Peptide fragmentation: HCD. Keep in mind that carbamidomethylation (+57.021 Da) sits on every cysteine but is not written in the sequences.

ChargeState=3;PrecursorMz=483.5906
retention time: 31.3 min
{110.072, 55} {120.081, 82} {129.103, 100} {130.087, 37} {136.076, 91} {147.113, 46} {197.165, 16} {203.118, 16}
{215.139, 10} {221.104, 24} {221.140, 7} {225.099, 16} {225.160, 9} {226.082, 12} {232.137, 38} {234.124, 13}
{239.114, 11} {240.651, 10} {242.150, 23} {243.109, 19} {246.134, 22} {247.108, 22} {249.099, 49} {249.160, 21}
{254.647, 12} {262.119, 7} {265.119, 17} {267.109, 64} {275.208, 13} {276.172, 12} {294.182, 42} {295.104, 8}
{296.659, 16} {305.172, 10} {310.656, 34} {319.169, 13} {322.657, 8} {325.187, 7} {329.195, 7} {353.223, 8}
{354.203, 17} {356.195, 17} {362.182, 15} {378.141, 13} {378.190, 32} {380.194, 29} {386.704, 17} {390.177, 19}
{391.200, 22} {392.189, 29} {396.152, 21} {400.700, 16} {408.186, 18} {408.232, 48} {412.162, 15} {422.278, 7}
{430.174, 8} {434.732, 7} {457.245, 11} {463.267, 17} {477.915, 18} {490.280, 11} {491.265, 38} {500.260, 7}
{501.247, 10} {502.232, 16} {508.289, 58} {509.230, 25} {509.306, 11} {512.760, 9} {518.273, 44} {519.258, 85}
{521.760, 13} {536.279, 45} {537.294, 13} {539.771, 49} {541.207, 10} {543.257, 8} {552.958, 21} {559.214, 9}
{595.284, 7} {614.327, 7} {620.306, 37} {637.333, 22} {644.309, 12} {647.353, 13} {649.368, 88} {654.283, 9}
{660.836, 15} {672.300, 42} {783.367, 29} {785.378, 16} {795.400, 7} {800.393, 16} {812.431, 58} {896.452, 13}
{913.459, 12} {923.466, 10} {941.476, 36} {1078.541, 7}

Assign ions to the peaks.
147.11 (y_1); 294.18 (y_2); 536.28 (y_4); 649.37 (y_5); 325.19 (y_5++); 812.43 (y_6); 941.48 (y_7); 1078.54 (y_8); 539.77 (y_8++); 660.84 (y_10++); 508.29 (b_4); 254.65 (b_4++); 637.33 (b_5); 319.17 (b_5++); 800.39 (b_6); 400.70 (b_6++); 457.25 (b_7++); 129.10 (y_1-H2O); 130.09 (y_1-NH3); 276.17 (y_2-H2O); 391.20 (y_3-NH3); 518.27 (y_4-H2O); 519.26 (y_4-NH3); 795.40 (y_6-NH3); 923.47 (y_7-H2O); 595.28 (y_9-H2O++); 225.16 (b_2-NH3); 353.22 (b_3-H2O); 354.20 (b_3-NH3); 490.28 (b_4-H2O); 491.27 (b_4-NH3); 246.13 (b_4-NH3++); 620.31 (b_5-NH3); 310.66 (b_5-NH3++); 783.37 (b_6-NH3); 392.19 (b_6-NH3++); 896.45 (b_7-NH3); 512.76 (b_8-NH3++); 477.92 (parent-NH3+++); 234.12 (NF-CO internal); 239.11 (EH-CO internal); 242.15 (IQ internal); 243.11 (QN internal); 249.10 (EH-H2O internal); 262.12 (NF internal); 267.11 (EH internal); 356.20 (IQN internal); 362.18 (LEH-H2O internal); 378.14 (EHE-H2O internal); 380.19 (LEH internal); 390.18 (QNF internal); 396.15 (EHE internal); 412.16 (HEY-H2O internal); 430.17 (HEY internal); 543.26 (HEYI internal); 559.21 (EHEY internal); 110.07 (imm(H)); 120.08 (imm(F)); 136.08 (imm(Y))

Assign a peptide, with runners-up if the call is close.
KLEHEYIQNFK
Posterior probability: 99%

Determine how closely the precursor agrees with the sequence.
The calculated m/z equals 483.5893; accordingly, the error equals +2.8 ppm.

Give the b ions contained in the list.
b4, b5, b6 and b7.